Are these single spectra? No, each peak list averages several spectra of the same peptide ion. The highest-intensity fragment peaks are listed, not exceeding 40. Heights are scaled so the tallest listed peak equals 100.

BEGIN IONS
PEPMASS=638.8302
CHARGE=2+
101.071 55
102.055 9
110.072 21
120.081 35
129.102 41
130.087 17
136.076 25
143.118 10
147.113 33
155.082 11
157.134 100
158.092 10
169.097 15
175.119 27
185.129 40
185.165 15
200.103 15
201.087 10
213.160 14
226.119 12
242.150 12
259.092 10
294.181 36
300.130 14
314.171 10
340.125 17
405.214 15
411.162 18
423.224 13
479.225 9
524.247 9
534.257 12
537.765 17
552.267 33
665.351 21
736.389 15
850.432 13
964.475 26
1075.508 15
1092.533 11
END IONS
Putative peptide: ALQNNAIEEFK, probability 99%
Modifications: none
Elemental formula: C56H89N15O19
Theoretical neutral mass: 1275.6459 Da
Explained intensity: 73%
From protein: Chromosomal replication initiator protein DnaA (dnaA, P03004)
Species: Escherichia coli
Residues the ladder does not order: A1-L2
What each peak is:
ion	m/z
a2	157.134
immonium Q	101.071
y1-H2O	129.102
b2	185.129
y2	294.181
immonium F	120.081
y4	552.267
y1	147.113
y8	964.475
y5	665.351
y1-NH3	130.087
y9-H2O^2	537.765
y6	736.389
y9-NH3	1075.508
y3-H2O	405.214
int(NNA)	300.130
y7	850.432
y3	423.224
y4-H2O	534.257
int(LQ)	242.150
y9	1092.533
int(EE)	259.092
int(AIE)	314.171
b5-NH3	524.247
immonium E	102.055

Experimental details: Source organism: Escherichia coli. The experiment used HCD for fragmentation.